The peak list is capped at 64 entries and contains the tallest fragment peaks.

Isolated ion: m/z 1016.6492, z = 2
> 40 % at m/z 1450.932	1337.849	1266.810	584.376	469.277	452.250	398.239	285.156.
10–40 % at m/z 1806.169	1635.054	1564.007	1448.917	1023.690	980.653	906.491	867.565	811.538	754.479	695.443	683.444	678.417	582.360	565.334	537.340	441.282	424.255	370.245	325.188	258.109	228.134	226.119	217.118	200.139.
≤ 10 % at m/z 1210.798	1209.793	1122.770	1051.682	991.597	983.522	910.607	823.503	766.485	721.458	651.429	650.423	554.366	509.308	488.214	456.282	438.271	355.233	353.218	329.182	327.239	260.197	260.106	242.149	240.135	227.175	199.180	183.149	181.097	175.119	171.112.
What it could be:
* [+57.0215]-GLGLAIIAGSVLVKVPQVLK 65%
Precursor neutral mass: 2031.284 Da
Peak assignments: 171.112 internal LG | 199.180 internal II-CO | 200.139 a2 | 226.119 internal PQ | 227.175 internal II | 228.134 b2 | 242.149 internal GLA | 260.197 y2 | 285.156 b3 | 325.188 internal VPQ | 327.239 internal VKV | 329.182 internal IAGS | 355.233 internal LGLA | 370.245 a4 | 398.239 b4 | 424.255 internal VPQV | 438.271 internal PQVL | 441.282 a5 | 469.277 b5 | 554.366 a6 | 582.360 b6 | 584.376 y5 | 683.444 y6 | 695.443 b7 | 766.485 b8 | 811.538 y7 | 823.503 b9 | 910.607 y8 | 991.597 b11-H2O | 1023.690 y9 | 1122.770 y10 | 1209.793 y11 | 1210.798 y11 isotope | 1266.810 y12 | 1337.849 y13 | 1448.917 b15 | 1450.932 y14 | 1564.007 y15 | 1635.054 y16

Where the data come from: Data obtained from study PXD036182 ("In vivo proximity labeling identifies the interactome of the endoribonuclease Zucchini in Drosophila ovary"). The sample under study is from Drosophila melanogaster. Sample conditions: material: ovary; genotype: transgenic Zucchini-TurboID; treatment: bait: Zucchini-TurboID; extract: streptavidin-enriched biotinylated peptides. Proteolytic enzyme: trypsin. MS2 spectra: HCD, acquired on Orbitrap Eclipse.